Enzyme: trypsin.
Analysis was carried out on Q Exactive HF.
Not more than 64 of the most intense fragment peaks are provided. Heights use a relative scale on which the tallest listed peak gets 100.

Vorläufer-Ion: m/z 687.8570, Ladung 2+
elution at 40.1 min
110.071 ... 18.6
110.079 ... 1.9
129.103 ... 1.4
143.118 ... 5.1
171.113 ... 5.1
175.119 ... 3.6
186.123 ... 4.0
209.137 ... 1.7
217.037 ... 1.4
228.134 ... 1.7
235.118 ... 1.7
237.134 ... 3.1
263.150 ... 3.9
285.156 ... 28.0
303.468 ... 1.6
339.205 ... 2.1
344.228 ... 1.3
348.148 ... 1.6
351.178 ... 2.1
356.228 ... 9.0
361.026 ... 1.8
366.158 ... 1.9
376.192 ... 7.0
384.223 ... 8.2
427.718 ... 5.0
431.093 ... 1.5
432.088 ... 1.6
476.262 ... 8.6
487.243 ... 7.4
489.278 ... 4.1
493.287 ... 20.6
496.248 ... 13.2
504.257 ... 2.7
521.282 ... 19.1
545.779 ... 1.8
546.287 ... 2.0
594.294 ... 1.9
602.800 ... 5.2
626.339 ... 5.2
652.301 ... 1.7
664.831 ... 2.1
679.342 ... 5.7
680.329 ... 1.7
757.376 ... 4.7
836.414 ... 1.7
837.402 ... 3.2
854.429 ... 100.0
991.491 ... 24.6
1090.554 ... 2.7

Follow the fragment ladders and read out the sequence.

A precursor at m/z 687.8570 with charge 2+ means a neutral mass of 1373.699 Da.

y series, C-terminal residue first, counted from water plus a proton (19.018):
y1 175.119: +156.101 = R
y 376.192: +201.073 = a gap that fits N + S (order open)
y 489.278: +113.086 = L/I
y 626.339: +137.061 = H
y 757.376: +131.037 = M
y 854.429: +97.053 = P
y 991.491: +137.062 = H
y 1090.554: +99.063 = V
From the final y ion to the whole peptide (MH+): 284.15 = a gap that fits Q + R (order open)

b series, reading in from the N-terminus, initial value a proton (1.007):
b2 171.113: +170.106 = a gap that fits A + V, or G + L/I (order open)
b3 285.156: +114.043 = N
b4 384.223: +99.067 = V
b5 521.282: +137.059 = H

Sequence with mass gaps: [170.106]NVHPMHL[201.073]R. L is written for L/I.

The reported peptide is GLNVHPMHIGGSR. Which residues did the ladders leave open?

170.106 Da is GL, whose residues add up to 170.106.
201.073 Da is GGS, whose residues add up to 201.075.
Its calculated mass is 1373.699 Da, and the precursor gives 1373.699.

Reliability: 99%
Labelled peaks: 110.071 is imm(H), 143.118 is a(2), 171.113 is b(2), 175.119 is y(1), 228.134 is LN internal, 235.118 is HP internal, 237.134 is VH internal, 285.156 is b(3), 351.178 is NVH internal, 356.228 is a(4), 366.158 is HPM internal, 376.192 is y(4), 384.223 is b(4), 427.718 is y(8)++, 487.243 is y(9)-H2O++, 489.278 is y(5), 493.287 is a(5), 496.248 is y(9)++, 504.257 is b(5)-NH3, 521.282 is b(5), 545.779 is y(10)++, 594.294 is y(11)-NH3++, 602.800 is y(11)++, 626.339 is y(6), 679.342 is precursor-NH3++, 757.376 is y(7), 836.414 is y(8)-H2O, 837.402 is y(8)-NH3, 854.429 is y(8), 991.491 is y(9), 1090.554 is y(10)